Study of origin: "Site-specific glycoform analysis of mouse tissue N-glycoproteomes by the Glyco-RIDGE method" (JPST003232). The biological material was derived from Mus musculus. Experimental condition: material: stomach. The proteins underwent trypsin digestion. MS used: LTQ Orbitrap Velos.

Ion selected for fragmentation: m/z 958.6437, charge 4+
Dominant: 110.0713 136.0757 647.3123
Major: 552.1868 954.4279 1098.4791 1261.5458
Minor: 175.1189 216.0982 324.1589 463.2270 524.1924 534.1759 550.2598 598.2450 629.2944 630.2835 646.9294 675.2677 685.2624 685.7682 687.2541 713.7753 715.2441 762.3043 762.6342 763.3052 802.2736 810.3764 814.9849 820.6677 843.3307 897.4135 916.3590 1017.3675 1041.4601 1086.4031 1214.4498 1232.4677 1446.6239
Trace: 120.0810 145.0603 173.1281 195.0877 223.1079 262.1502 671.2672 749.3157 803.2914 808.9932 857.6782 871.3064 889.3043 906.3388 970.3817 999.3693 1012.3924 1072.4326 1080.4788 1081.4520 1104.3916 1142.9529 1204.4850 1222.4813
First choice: C(+39.99)PSSHYSSQSQHGVGC(+57.02)SHGFNTGQYGSGSYPSSNSR - likely
Ions assigned: y(1) +R at 175.1189, y(2) +S at 262.1502, y(4) +SN at 463.2270, y(5) +S at 550.2598, y(6) +P at 647.3123, y(6)++ at 324.1589, y(7) +Y at 810.3764, y(8) +S at 897.4135, y(9) +G at 954.4279, y(10) +S at 1041.4601, y(11) +G at 1098.4791, y(12) +Y at 1261.5458, y(14) +GQ at 1446.6239, b(5) at 552.1868, b(6) +Y at 715.2441, b(7) +S at 802.2736, b(8) +S at 889.3043, b(9) +Q at 1017.3675, b(10) +S at 1104.3916, b(11) +Q at 1232.4677, b(12)++ +H at 685.2624, b(13)++ +G at 713.7753, b(14)++ +V at 763.3052, b(19)++ at 1012.3924, b(19)+++ at 675.2677, b(21)++ +FN at 1142.9529, b(21)+++ at 762.3043, b(23)+++ +TG at 814.9849, b(24)+++ +Q at 857.6782, y(4)-H2O++ at 223.1079, y(6)-H2O at 629.2944, y(6)-NH3 at 630.2835, y(11)-H2O at 1080.4788, y(11)-NH3 at 1081.4520, b(5)-H2O at 534.1759, b(8)-H2O at 871.3064, b(9)-H2O at 999.3693, b(10)-H2O at 1086.4031, b(11)-H2O at 1214.4498, b(17)-H2O++ at 906.3388, a(5) at 524.1924, a(6) at 687.2541, internal GS at 145.0603, internal HG at 195.0877, internal SQ at 216.0982, H immonium at 110.0713, F immonium at 120.0810, Y immonium at 136.0757, b(12)++ iso1 at 685.7682, b(21)+++ iso1 at 762.6342